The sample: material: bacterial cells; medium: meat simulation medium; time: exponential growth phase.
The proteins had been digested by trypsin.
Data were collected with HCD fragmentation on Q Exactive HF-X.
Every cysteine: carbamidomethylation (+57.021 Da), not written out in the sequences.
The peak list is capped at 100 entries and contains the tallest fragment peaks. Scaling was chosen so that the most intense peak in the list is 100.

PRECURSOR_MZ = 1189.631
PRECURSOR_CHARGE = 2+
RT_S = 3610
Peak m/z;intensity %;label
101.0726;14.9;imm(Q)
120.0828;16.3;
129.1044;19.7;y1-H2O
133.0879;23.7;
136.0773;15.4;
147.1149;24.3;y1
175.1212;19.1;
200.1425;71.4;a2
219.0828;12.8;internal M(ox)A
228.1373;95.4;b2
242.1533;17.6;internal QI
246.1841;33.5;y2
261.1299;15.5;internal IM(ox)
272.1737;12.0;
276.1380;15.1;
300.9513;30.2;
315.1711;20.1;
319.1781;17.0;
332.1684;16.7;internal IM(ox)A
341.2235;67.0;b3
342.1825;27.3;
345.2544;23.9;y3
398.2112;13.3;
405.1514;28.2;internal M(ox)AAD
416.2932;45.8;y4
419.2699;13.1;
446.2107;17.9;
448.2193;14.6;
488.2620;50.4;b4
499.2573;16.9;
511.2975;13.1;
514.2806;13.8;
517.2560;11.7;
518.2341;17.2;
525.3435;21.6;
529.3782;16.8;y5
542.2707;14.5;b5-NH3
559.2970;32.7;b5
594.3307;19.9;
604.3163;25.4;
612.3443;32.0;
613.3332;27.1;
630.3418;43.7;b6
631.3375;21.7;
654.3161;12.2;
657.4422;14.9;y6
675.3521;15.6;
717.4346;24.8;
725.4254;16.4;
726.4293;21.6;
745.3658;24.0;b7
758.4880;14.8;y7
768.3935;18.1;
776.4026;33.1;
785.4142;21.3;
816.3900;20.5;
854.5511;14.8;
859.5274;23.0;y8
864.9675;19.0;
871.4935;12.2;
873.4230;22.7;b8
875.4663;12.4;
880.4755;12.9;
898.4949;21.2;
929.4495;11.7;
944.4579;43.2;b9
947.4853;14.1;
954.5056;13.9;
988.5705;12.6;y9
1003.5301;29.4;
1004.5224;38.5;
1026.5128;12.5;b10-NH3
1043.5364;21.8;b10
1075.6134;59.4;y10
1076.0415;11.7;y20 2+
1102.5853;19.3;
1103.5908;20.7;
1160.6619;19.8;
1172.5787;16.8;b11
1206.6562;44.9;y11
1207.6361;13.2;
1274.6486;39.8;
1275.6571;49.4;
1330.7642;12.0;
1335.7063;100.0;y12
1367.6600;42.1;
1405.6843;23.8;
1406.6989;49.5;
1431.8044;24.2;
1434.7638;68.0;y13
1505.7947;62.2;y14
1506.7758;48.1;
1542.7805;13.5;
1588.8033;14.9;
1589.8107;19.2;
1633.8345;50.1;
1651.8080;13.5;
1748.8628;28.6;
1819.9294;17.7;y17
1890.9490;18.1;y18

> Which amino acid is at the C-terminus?
It is lysine (K).

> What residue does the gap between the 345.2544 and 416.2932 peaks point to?
A gap of 71.0388 fits alanine (A), residue mass 71.0371.

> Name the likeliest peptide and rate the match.
NIIM(ox)AADQAVEMSETTQIAVVK, 90%

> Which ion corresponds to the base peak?
What appears at m/z 1335.7063 is y12, namely the last 12 residues (EMSETTQIAVVK), charge 1+.